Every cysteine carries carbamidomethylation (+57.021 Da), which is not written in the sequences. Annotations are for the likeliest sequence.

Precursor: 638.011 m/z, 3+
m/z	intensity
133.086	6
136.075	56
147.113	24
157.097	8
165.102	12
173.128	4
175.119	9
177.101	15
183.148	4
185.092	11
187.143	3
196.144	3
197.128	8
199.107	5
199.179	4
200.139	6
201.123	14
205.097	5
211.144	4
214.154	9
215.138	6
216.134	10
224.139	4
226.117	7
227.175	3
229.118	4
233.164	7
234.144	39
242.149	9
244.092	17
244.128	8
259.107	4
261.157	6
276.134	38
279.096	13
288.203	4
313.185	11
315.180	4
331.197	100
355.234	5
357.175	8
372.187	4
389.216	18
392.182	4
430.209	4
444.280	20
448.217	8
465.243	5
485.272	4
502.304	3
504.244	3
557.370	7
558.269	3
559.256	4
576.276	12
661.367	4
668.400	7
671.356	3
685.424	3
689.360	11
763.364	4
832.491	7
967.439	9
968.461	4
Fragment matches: y1 = 147.113, y2 = 234.144, y3 = 331.197, y4 = 444.280, y5 = 557.370, y6 = 685.424, y7 = 832.491, b2 = 205.097, b4 = 448.217, b5 = 576.276, b6 = 689.360, y2-H2O = 216.134, y3-H2O = 313.185, y3-H2O++ = 157.097, y6-NH3 = 668.400, b3-H2O = 315.180, b4-H2O = 430.209, b5-H2O = 558.269, b6-H2O = 671.356, a2 = 177.101, a6 = 661.367, internal LP-CO = 183.148, internal PS = 185.092, internal LL-CO = 199.179, internal DI-CO = 201.123, internal LP = 211.144, internal QI-CO = 214.154, internal LL = 227.175, internal DI = 229.118, internal IF-CO = 233.164, internal QI = 242.149, internal DQ = 244.092, internal KD = 244.128, internal IF = 261.157, internal FQ = 276.134, internal YD = 279.096, internal QLL = 355.234, internal DQI = 357.175, internal KDQ = 372.187, internal IFQ = 389.216, internal IYD = 392.182, internal KDQI = 485.272, internal IFQL = 502.304, internal DIFQ = 504.244, imm. Y = 136.075
Peptide call: GFKDQIYDIFQLLPSK
Chance of being right: 99%
Theoretical neutral mass: 1911.0142 Da | Explained intensity: 84% | Bonds covered: 11 of 15 | Measured neutral mass: 1911.011 Da | Residues whose order the peaks leave open: G1-F2, K3-D4, Y7-I9

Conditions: Protein cleavage by trypsin. Fragmentation was carried out by HCD.